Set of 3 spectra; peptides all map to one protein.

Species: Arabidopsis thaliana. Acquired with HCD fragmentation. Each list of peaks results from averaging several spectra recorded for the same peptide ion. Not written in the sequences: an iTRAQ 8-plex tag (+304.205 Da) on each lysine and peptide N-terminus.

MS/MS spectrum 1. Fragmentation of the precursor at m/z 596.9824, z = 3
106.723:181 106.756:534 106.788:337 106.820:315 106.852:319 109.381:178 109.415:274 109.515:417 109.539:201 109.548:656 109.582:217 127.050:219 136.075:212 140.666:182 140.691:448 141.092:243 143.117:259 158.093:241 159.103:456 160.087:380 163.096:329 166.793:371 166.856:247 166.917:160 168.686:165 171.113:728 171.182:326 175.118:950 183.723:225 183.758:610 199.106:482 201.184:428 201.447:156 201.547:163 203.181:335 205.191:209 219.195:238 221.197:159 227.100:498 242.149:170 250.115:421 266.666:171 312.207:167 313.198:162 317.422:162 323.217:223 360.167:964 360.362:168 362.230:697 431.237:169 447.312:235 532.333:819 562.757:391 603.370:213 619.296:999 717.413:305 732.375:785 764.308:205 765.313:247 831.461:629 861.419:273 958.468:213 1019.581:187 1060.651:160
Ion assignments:
  175.12 y1 +R
  159.10 y3²⁺ +AA
  431.24 y4 +N
  619.30 y6 +GM
  732.38 y7 +I
  861.42 y8 +E
  958.47 y9 +P
  362.23 b1 +G
  532.33 b3 +LG
  603.37 b4 +A
  717.41 b6 +GG
  831.46 b7 +N
  158.09 y1-NH3
  447.31 a2
  242.15 int LGA
Call: GLGAGGNPEIGMNAAR
Probability correct: 0.99
Runners-up: -

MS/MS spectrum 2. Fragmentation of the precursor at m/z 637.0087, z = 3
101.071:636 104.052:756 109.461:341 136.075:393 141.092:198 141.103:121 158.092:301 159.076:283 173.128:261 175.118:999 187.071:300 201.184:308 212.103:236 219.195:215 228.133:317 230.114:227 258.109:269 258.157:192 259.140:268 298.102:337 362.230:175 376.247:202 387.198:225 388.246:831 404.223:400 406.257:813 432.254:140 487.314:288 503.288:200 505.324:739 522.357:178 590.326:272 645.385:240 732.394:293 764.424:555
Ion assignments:
  175.12 y1 +R
  404.22 y4 +GAT
  503.29 y5 +V
  590.33 y6 +S
  732.39 y8 +AA
  406.26 b1 +T
  505.32 b2 +V
  764.42 b4 +QM
  158.09 y1-NH3
  258.16 y2-H2O
  259.14 y2-NH3
  387.20 y4-NH3
  487.31 b2-H2O
  159.08 int AS
  187.07 int AD
  212.10 int AAS-H2O
  228.13 int VQ
  230.11 int AAS
  258.11 int ADA
  101.07 imm. Q
  104.05 imm. M
Call: TVQMVQADAASVGATR
Probability correct: 0.99
Runners-up: -

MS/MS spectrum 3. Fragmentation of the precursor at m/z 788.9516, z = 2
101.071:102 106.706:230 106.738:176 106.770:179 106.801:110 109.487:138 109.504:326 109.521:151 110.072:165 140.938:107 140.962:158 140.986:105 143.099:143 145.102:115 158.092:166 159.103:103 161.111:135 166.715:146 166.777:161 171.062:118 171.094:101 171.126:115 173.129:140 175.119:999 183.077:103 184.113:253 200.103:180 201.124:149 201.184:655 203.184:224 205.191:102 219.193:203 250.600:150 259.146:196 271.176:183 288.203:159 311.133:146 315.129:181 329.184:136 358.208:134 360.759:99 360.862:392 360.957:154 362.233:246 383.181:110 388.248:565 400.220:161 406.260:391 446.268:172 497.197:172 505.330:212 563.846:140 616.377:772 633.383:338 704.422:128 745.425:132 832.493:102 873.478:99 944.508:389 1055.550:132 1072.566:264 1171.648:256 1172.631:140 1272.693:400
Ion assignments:
  175.12 y1 +R
  288.20 y2 +L
  446.27 y4 +AS
  616.38 y6 +GL
  745.43 y7 +E
  873.48 y8 +Q
  944.51 y9 +A
  1072.57 y10 +Q
  1171.65 y11 +V
  406.26 b1 +T
  505.33 b2 +V
  633.38 b3 +Q
  704.42 b4 +A
  832.49 b5 +Q
  158.09 y1-NH3
  271.18 y2-NH3
  358.21 y3-NH3
  1055.55 y10-NH3
  1272.69 b10-NH3
  173.13 int SL-CO
  200.10 int QA
  201.12 int SL
  315.13 int QEG
  329.18 int GLAS
  101.07 imm. Q
Call: TVQAQEGLASLR
Probability correct: 0.99
Runners-up: -

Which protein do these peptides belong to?
Cell division protein FtsZ homolog 2-1, chloroplastic (FTSZ2-1, O82533).

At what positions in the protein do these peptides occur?
GLGAGGNPEIGMNAAR (177-192), TVQAQEGLASLR (253-264), TVQMVQADAASVGATR (434-449).

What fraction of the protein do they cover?
44 of 478 residues; coverage 9%.